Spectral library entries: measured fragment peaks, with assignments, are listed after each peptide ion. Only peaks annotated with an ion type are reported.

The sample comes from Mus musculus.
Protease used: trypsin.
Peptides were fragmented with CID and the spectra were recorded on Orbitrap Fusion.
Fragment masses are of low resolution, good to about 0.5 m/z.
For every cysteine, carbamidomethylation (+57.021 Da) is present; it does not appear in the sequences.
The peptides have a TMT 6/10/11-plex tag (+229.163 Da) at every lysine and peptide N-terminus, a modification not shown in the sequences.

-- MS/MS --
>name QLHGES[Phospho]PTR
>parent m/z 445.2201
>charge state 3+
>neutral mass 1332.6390
mz | RA | ion
304.66 | 87 | b3²⁺
333.17 | 46 | b4²⁺
358.29 | 21 | b1
373.15 | 174 | y3
374.18 | 29 | y3+i
397.65 | 67 | b5²⁺
412.70 | 999 | p-H3PO4³⁺
432.37 | 349 | y7²⁺ or b6-H3PO4²⁺
439.31 | 250 | p-H2O³⁺
471.28 | 60 | b2
472.32 | 15 | b2+i
608.26 | 33 | b3
628.36 | 34 | y6-H3PO4
629.31 | 14 | y6-H3PO4+i
726.30 | 48 | y6
727.28 | 12 | y6+i
Confidence: secure, 98%

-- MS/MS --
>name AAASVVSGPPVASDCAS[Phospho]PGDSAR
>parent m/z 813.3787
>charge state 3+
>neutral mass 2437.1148
mz | RA | ion
602.32 | 690 | y6
603.22 | 340 | y6+i
618.77 | 495 | b12²⁺
629.51 | 391 | b5
637.44 | 328 | y12²⁺
728.37 | 999 | b6
729.44 | 475 | b6+i
769.28 | 419 | y7
774.90 | 540 | y15-H2O²⁺
854.52 | 144 | b8-H2O
872.55 | 782 | b8
873.57 | 252 | b8+i
1000.51 | 147 | y9
1097.16 | 329 | b21²⁺
1115.41 | 172 | y10
1165.72 | 465 | b11
1202.46 | 223 | y11
1203.58 | 146 | y11+i
1273.60 | 151 | y12
1372.56 | 75 | y13
Confidence: secure, 98%